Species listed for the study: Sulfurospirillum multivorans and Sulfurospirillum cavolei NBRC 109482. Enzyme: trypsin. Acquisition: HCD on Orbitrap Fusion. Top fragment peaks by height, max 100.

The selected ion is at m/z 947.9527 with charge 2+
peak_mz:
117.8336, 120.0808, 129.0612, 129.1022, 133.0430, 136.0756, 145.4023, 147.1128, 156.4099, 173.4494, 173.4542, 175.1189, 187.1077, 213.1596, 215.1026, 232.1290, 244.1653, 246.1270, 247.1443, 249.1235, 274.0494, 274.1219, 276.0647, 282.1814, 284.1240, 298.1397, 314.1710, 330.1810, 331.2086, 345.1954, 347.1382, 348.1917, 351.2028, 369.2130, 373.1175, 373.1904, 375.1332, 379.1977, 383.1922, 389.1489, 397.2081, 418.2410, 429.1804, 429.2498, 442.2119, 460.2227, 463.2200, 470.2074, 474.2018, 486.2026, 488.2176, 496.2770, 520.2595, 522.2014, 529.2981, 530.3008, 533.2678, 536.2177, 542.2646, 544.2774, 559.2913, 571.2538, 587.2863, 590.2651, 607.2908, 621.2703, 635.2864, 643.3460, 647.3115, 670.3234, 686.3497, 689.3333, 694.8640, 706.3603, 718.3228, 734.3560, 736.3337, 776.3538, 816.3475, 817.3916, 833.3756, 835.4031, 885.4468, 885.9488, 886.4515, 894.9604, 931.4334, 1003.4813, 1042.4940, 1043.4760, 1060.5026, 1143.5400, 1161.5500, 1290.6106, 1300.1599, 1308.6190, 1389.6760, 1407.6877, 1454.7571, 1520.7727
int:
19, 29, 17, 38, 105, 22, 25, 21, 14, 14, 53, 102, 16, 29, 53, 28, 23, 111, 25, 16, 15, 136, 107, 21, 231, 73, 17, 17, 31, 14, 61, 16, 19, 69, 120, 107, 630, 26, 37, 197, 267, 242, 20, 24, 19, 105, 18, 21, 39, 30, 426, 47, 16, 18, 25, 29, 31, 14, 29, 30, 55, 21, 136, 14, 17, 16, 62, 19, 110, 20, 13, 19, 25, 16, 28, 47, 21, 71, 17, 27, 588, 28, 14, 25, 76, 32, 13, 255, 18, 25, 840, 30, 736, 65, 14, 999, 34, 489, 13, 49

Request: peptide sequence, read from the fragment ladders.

The precursor m/z of 947.9527 at charge 2+ translates to a neutral mass of 1893.891 Da.

Series: y; read from: C-terminus; start: water plus a proton (19.018):
y1 175.1189: +156.1011 = R
y ion 331.2086: +156.0897 = a gap consistent with R, or G + V
y ion 418.2410: +87.0324 = S
y ion 533.2678: +115.0268 = D
y ion 647.3115: +114.0437 = N
y ion 776.3538: +129.0423 = E
y ion 833.3756: +57.0218 = G
y ion 1003.4813: +170.1057 = a gap consistent with A + V, or G + L/I
y ion 1060.5026: +57.0213 = G
y ion 1161.5500: +101.0474 = T
y ion 1308.6190: +147.0690 = F
y ion 1407.6877: +99.0687 = V
y ion 1520.7727: +113.0850 = L/I
From the end of the y ladder to the whole peptide (MH+): 374.13 = a gap, left open

Take a proton (1.007) as the start and read the b series from the N-terminus:
b2 215.1026: +214.0953 = a gap consistent with D + V
b3 375.1332: +160.0306 = C(+57.02)
b4 488.2176: +113.0844 = L/I
b5 587.2863: +99.0687 = V
b6 734.3560: +147.0697 = F
b7 835.4031: +101.0471 = T

From these steps alone: <214.0953>C[Carbamidomethyl]LVFTG<170.1057>GENDS<156.0897>R. I and L are not distinguished.

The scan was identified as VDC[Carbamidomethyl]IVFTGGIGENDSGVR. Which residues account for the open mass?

214.0953: VD, 214.095 by calculation
170.1057: GI, 170.106 by calculation
156.0897: GV, 156.090 by calculation
Its calculated mass is 1893.889 Da, and the precursor gives 1893.891.

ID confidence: near certain
Fragment matches: 120.0808 -> imm F; 133.0430 -> imm C(cam); 175.1189 -> y1; 187.1077 -> a2; 213.1596 -> internal IV; 215.1026 -> b2; 246.1270 -> internal C[Carbamidomethyl]I-28; 247.1443 -> internal VF; 249.1235 -> internal FT; 274.1219 -> internal C[Carbamidomethyl]I; 276.0647 -> internal DC[Carbamidomethyl]; 330.1810 -> internal VFT-18; 331.2086 -> y3; 347.1382 -> a3; 348.1917 -> internal VFT; 373.1904 -> internal C[Carbamidomethyl]IV; 375.1332 -> b3; 389.1489 -> internal DC[Carbamidomethyl]I; 418.2410 -> y4; 460.2227 -> a4; 470.2074 -> b4-18; 488.2176 -> b4; 520.2595 -> internal C[Carbamidomethyl]IVF; 533.2678 -> y5; 559.2913 -> a5; 587.2863 -> b5; 647.3115 -> y6; 706.3603 -> a6; 734.3560 -> b6; 776.3538 -> y7; 816.3475 -> y8-17; 817.3916 -> b7-18; 833.3756 -> y8; 835.4031 -> b7; 931.4334 -> b9-18; 1003.4813 -> y10; 1042.4940 -> y11-18; 1043.4760 -> y11-17; 1060.5026 -> y11; 1143.5400 -> y12-18; 1161.5500 -> y12; 1290.6106 -> y13-18; 1308.6190 -> y13; 1389.6760 -> y14-18; 1407.6877 -> y14; 1520.7727 -> y15